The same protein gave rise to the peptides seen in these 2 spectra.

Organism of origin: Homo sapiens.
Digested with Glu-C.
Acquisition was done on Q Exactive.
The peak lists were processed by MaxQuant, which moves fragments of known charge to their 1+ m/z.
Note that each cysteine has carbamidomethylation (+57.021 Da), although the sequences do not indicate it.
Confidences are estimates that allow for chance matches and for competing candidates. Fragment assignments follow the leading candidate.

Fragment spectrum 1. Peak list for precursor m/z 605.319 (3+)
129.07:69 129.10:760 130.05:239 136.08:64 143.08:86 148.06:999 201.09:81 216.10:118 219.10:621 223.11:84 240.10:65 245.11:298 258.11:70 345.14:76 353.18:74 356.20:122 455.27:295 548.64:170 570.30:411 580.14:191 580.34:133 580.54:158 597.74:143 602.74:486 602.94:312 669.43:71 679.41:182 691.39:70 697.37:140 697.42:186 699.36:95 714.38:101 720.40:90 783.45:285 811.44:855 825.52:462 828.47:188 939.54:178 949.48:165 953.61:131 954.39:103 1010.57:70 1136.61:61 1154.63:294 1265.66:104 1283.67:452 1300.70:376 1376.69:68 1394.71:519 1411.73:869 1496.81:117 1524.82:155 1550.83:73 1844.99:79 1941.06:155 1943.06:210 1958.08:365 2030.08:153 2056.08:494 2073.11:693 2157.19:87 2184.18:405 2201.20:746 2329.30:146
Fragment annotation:
130.05 → y1-H2O
148.06 → y1
201.09 → y2-H2O
219.10 → y2
345.14 → internal SQE
356.20 → b3
455.27 → b4
570.30 → b5
697.37 → b12-H2O^2
783.45 → a7
811.44 → b7
939.54 → b8
1136.61 → b10-H2O
1154.63 → b10
1265.66 → b11-H2O
1283.67 → b11
1394.71 → b12-NH3
1411.73 → b12
1496.81 → a13
1524.82 → b13
Likeliest peptide: RQAVDQIKSQEQLAAE (prob. 0.99)

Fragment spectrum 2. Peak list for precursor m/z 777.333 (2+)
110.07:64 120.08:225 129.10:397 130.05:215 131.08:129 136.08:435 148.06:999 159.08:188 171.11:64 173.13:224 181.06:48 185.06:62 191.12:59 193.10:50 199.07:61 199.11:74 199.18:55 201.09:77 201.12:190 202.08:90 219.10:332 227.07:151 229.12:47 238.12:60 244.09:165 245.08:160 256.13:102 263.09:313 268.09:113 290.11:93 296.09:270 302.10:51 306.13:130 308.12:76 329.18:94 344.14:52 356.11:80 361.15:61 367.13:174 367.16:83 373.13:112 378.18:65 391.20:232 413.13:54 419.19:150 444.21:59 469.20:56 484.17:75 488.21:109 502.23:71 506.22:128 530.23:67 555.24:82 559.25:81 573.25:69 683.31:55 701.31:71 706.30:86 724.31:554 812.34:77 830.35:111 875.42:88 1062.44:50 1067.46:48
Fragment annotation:
130.05 → y1-H2O
131.08 → internal TG-CO
136.08 → imm. Y
148.06 → y1
159.08 → internal TG
171.11 → internal PT-CO
173.13 → a2
199.11 → internal PT
201.09 → y2-H2O
201.12 → b2
219.10 → y2
227.07 → internal DE-H2O
238.12 → internal PTG-H2O
244.09 → internal QD
245.08 → internal DE
256.13 → internal PTG
290.11 → internal GYS-H2O
302.10 → internal DEG
306.13 → y3
308.12 → internal GYS
329.18 → b3
373.13 → internal QDE
419.19 → internal PTGY
444.21 → b4
469.20 → y4
506.22 → internal PTGYS
555.24 → b5-H2O
573.25 → b5
701.31 → b7
706.30 → y7-H2O
724.31 → y7
812.34 → b8-H2O
830.35 → b8
1067.46 → b11-H2O
Likeliest peptide: SLQDEGAEPTGYSAE (prob. 0.99)

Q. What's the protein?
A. Ezrin (EZR, P15311).

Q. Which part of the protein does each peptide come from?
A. RQAVDQIKSQEQLAAE (405-420), SLQDEGAEPTGYSAE (488-502).

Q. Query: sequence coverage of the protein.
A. 31 of its 586 residues (5%).